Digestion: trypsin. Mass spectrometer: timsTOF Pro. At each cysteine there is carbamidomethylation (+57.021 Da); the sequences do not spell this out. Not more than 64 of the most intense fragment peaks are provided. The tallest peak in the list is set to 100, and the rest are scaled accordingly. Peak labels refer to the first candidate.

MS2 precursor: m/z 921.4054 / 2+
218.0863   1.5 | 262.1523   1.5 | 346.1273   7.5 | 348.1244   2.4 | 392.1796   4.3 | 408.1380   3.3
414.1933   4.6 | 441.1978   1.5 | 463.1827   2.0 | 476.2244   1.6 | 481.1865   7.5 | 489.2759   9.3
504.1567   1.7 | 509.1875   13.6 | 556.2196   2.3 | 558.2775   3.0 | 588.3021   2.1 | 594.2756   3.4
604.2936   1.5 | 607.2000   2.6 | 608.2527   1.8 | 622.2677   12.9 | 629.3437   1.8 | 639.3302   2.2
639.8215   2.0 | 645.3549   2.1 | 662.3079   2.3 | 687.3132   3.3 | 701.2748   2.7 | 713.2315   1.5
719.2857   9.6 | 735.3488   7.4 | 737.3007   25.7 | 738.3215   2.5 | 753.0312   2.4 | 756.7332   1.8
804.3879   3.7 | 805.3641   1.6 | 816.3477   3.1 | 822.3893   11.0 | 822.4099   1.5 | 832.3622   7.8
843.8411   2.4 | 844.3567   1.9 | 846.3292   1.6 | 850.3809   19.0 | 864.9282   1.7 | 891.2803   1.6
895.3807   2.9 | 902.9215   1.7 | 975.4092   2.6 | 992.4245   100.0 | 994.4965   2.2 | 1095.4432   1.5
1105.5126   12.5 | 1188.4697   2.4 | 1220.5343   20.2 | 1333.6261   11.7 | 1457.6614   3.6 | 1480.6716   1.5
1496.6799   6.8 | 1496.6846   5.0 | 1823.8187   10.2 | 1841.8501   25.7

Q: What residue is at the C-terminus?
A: Arginine [R].

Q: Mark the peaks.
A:
992.4245 y8
737.3007 b6
1220.5343 y10
850.3809 b7
509.1875 b4
622.2677 b5
1105.5126 y9
1333.6261 y11
822.3893 a7
719.2857 b6-H2O
489.2759 y4
832.3622 b7-H2O
346.1273 b3
735.3488 y6
1496.6846 y12
392.1796 internal YLD
594.2756 a5
408.1380 internal DEY
895.3807 y7
975.4092 y8-NH3
504.1567 internal PCMD
604.2936 y5

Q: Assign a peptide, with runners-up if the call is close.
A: TDEYLDLPCMDSLNR
P(correct): 99%

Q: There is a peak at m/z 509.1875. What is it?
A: The ion at m/z 509.1875 is b4, corresponding to the first 4 residues (TDEY), charge 1+.

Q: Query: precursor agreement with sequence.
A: A theoretical m/z of 921.4059 puts the error at -0.5 ppm.